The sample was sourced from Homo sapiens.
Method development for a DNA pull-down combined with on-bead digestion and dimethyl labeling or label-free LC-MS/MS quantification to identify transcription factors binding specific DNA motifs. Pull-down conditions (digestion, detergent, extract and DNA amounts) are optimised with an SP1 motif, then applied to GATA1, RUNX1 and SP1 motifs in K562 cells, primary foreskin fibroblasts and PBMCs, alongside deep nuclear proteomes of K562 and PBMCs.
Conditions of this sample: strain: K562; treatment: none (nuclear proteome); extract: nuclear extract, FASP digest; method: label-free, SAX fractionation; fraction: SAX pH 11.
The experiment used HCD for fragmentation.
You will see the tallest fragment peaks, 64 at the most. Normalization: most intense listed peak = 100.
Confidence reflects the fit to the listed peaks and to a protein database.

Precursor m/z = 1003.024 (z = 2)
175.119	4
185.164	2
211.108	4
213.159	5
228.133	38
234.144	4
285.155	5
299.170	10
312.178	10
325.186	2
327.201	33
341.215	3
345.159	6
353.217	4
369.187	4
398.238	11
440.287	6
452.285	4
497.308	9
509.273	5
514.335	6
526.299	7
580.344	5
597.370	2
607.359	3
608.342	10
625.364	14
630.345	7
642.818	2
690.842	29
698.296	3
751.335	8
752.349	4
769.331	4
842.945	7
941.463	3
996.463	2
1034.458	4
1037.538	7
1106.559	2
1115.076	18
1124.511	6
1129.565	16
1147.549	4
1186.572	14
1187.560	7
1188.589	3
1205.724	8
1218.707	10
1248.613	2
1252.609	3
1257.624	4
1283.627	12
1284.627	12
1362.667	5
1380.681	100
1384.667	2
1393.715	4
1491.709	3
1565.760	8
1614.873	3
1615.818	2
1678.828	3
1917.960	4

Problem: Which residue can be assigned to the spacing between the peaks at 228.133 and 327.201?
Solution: With a residue mass of 99.068, valine (V) matches the gap of 99.068.

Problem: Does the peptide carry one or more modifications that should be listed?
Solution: Yes, it is modified: carbamidomethylation on C11.

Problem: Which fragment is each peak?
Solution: 234.144 y2+ +SK, 630.345 y6+, 1186.572 y11+, 1283.627 y12+ +P, 1380.681 y13+ +P, 690.842 y13++, 1565.760 y15+ +GQ, 1678.828 y16+ +L, 228.133 b2+ +VQ, 327.201 b3+ +V, 440.287 b4+ +L, 497.308 b5+ +G, 625.364 b6+ +Q, 1362.667 y13-H2O+, 1491.709 y14-NH3+, 211.108 b2-NH3+, 607.359 b6-H2O+, 608.342 b6-NH3+, 597.370 a6+, 185.164 VL-CO internal, 213.159 VL internal, 299.170 LGQ internal, 341.215 QVL internal, 398.238 QVLG internal, 1284.627 y12+ iso1

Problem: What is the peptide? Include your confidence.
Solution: VQVLGQPPGPC[Carbamidomethyl]LEGPELSK - 99%

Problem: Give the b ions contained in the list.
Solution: b2, b3, b4, b5 and b6.